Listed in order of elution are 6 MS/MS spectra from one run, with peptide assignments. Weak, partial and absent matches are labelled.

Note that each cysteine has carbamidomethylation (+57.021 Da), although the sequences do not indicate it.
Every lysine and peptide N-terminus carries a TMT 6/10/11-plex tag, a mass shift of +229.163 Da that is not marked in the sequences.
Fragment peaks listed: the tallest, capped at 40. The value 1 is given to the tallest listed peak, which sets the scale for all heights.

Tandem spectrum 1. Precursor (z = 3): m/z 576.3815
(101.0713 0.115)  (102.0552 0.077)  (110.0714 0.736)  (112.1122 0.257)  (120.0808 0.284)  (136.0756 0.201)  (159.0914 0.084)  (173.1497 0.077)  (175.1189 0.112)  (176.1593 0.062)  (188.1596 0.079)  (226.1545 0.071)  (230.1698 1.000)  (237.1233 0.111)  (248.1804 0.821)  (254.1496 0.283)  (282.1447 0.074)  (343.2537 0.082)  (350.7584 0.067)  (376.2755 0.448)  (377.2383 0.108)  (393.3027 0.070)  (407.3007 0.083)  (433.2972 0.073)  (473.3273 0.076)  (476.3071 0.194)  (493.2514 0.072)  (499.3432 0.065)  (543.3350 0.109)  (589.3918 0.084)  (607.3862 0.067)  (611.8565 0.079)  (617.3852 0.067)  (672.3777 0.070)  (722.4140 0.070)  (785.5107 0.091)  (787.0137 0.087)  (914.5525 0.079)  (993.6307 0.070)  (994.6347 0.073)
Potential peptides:
1) IKLPSLSGPK, probability 90%
Molecular formula: C72[13C]12H146N15[15N]3O19 | Share of listed intensity explained: 29% | Species: Oreochromis niloticus
Annotation: 376.2755 is y1, 473.3273 is y2, 617.3852 is y4, 914.5525 is y7, 343.2537 is b1, 350.7584 is b2 2+, 407.3007 is b3 2+, 499.3432 is b5 2+, 230.1698 is tag ion

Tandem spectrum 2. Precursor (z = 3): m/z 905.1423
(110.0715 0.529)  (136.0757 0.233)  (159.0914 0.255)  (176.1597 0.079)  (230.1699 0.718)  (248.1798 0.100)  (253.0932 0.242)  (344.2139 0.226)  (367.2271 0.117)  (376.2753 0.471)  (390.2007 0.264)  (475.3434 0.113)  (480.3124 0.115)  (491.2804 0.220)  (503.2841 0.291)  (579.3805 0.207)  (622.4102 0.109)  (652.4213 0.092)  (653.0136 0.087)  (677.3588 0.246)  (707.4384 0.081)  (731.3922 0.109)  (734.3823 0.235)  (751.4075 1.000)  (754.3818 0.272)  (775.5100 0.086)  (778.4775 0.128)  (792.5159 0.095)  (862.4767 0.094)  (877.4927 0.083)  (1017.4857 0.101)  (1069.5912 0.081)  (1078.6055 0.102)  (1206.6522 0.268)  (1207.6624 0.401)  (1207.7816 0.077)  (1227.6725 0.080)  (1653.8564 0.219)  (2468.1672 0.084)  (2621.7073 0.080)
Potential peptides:
1) HLVQAQYWHDPLNDDLYK, probability 99%
Molecular formula: C120[13C]8H187N29[15N]2O34 | Share of listed intensity explained: 43% | Species: Oreochromis niloticus
Annotation: 376.2753 is y1, 652.4213 is y3, 1206.6522 is y8, 367.2271 is b1, 480.3124 is b2, 579.3805 is b3, 707.4384 is b4, 778.4775 is b5, 1069.5912 is b7, 754.3818 is b10 2+, 110.0715 is imm. H, 136.0757 is imm. Y, 159.0914 is imm. W, 230.1699 is tag ion
Probably co-isolated: CLVEGGGDVAFVK (2+), giving 475.3434 is y2, 503.2841 is b2, 622.4102 is y3, 731.3922 is b4, 792.5159 is y5, 1017.4857 is b8, 1078.6055 is y9

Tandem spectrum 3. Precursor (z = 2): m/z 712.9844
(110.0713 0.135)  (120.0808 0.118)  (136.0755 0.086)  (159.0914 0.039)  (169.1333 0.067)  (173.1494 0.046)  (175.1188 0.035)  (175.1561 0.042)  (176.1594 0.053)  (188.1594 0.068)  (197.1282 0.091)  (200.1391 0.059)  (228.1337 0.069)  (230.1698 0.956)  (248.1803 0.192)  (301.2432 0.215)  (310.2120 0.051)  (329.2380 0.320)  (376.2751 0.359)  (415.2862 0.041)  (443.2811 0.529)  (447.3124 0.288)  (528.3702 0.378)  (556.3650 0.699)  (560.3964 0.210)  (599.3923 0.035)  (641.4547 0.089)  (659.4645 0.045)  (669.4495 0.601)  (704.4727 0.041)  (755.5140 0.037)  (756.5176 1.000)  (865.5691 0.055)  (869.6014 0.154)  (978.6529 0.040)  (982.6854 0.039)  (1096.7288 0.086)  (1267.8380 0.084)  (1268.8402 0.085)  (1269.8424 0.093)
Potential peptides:
1) VNIIPVIAK, probability 75%
2) VNIIPVLAK, probability 25%
Annotation, assuming the first: 376.2751 is y1, 447.3124 is y2, 560.3964 is y3, 659.4645 is y4, 756.5176 is y5, 869.6014 is y6, 982.6854 is y7, 1096.7288 is y8, 329.2380 is b1, 443.2811 is b2, 556.3650 is b3, 669.4495 is b4, 865.5691 is b6, 978.6529 is b7, 641.4547 is y4-H2O, 301.2432 is a1, 415.2862 is a2, 528.3702 is a3, 704.4727 is precursor-NH3 2+, 169.1333 is int(PV-CO), 197.1282 is int(PV), 200.1391 is int(NI-CO), 228.1337 is int(NI), 310.2120 is int(IPV), 230.1698 is tag ion

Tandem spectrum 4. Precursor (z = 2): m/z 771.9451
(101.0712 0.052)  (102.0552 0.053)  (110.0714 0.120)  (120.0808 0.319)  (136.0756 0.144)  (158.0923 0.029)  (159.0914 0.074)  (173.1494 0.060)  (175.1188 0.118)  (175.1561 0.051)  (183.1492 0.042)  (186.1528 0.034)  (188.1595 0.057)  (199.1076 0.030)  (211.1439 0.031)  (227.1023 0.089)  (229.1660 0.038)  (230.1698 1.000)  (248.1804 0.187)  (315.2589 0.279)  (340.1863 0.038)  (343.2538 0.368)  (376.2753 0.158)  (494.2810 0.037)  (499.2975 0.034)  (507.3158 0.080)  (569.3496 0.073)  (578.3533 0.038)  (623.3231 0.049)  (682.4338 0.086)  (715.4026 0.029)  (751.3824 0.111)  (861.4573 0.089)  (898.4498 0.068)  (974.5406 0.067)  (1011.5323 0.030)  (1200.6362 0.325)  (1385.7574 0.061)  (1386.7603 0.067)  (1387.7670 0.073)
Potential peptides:
1) LPELPITNFNR, probability 90%
Molecular formula: C68[13C]4H116N17[15N]O19 | Share of listed intensity explained: 61% | Species: Oreochromis niloticus
Annotation: 175.1188 is y1, 861.4573 is y7, 974.5406 is y8, 1200.6362 is y10, 343.2538 is b1, 569.3496 is b3, 682.4338 is b4, 158.0923 is y1-NH3, 315.2589 is a1, 340.1863 is int(PEL), 102.0552 is imm. E, 120.0808 is imm. F, 230.1698 is tag ion

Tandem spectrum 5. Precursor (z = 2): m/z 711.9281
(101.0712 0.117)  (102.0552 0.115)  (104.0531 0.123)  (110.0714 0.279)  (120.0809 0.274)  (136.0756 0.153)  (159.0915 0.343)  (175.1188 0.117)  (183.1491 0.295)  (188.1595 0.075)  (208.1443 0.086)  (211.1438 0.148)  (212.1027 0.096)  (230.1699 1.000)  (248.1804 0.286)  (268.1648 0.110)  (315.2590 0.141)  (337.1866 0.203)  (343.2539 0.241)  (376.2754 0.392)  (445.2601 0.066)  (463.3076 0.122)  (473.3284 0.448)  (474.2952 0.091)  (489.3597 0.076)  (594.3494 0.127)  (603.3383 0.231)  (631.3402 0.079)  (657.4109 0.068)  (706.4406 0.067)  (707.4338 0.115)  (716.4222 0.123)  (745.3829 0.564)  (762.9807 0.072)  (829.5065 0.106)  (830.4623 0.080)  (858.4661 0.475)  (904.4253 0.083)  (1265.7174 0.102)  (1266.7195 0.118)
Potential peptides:
1) LMEILMSK, probability 99%
Molecular formula: C58[13C]8H117N11[15N]2O16S2 | Share of listed intensity explained: 37% | Species: Oreochromis niloticus
Annotation: 376.2754 is y1, 463.3076 is y2, 594.3494 is y3, 707.4338 is y4, 343.2539 is b1, 474.2952 is b2, 603.3383 is b3, 716.4222 is b4, 829.5065 is b5, 315.2590 is a1, 102.0552 is imm. E, 104.0531 is imm. M, 230.1699 is tag ion

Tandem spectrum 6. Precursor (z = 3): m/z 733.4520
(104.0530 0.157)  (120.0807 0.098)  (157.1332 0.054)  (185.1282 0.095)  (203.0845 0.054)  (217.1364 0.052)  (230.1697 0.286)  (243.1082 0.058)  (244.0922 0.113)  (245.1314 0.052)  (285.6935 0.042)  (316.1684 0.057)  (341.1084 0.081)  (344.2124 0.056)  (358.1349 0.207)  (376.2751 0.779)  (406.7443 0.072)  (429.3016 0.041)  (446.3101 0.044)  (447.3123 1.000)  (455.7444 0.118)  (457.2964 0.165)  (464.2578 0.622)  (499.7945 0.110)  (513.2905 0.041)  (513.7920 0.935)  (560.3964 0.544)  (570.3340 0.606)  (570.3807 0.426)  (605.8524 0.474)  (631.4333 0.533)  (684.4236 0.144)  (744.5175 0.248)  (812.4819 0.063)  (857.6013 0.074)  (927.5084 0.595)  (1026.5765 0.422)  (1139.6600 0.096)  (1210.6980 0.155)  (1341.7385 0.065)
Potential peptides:
1) NLINQDVLAMLLALAK, probability 99%
Molecular formula: C94[13C]8H178N22[15N]2O26S | Share of listed intensity explained: 67% | Species: Oreochromis niloticus
Annotation: 376.2751 is y1, 447.3123 is y2, 560.3964 is y3, 631.4333 is y4, 744.5175 is y5, 857.6013 is y6, 429.3016 is y6 2+, 344.2124 is b1, 457.2964 is b2, 570.3807 is b3, 684.4236 is b4, 812.4819 is b5, 927.5084 is b6, 1026.5765 is b7, 1139.6600 is b8, 1210.6980 is b9, 1341.7385 is b10, 157.1332 is int(LA-CO), 185.1282 is int(LA), 203.0845 is int(AM), 217.1364 is int(ML-CO), 243.1082 is int(NQ), 244.0922 is int(QD), 245.1314 is int(ML), 316.1684 is int(LAM), 358.1349 is int(NQD), 104.0530 is imm. M, 230.1697 is tag ion

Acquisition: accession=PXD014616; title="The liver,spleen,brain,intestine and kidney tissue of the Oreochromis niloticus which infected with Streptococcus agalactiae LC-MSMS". Origin (species): Oreochromis niloticus niloticus. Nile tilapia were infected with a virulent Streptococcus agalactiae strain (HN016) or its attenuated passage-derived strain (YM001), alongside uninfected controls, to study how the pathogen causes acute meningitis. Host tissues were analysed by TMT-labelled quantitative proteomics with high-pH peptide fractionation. Tissue lysis in urea/SDS, reduction, alkylation, trypsin digestion, TMT labelling, pooling, high-pH reversed-phase fractionation, then nanoLC C18 with Q Exactive MS/MS (m/z 350-1300). The protease used was trypsin. The spectra come from Q Exactive, and fragmentation was by HCD.